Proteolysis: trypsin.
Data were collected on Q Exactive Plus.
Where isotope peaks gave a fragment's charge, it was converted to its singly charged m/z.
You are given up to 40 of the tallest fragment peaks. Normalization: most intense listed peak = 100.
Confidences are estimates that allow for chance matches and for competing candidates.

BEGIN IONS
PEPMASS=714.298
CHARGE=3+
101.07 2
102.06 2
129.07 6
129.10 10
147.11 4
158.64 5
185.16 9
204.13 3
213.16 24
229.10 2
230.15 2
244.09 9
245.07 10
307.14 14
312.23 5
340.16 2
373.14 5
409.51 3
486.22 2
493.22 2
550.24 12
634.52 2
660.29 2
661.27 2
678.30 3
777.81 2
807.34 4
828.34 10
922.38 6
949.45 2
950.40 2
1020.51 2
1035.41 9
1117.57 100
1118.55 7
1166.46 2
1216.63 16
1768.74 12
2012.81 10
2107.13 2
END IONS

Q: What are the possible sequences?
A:
* AGDELTKMEDEDEQGWC(+57.02)K (prob. 0.99)

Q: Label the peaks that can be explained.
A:
147.11 → y1
307.14 → y2
493.22 → y3
550.24 → y4
678.30 → y5
807.34 → y6
922.38 → y7
1166.46 → y9
777.81 → y12++
828.34 → y13++
1768.74 → y14
2012.81 → y16
1035.41 → y17++
129.07 → b2
244.09 → b3
373.14 → b4
486.22 → b5
129.10 → y1-H2O
661.27 → y5-NH3
101.07 → a2
102.06 → imm(E)

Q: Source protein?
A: Protein kinase C and casein kinase substrate in neurons protein 2 (PACSIN2, Q9UNF0), residues 449 to 466.

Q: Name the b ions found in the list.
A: b2, b3, b4 and b5.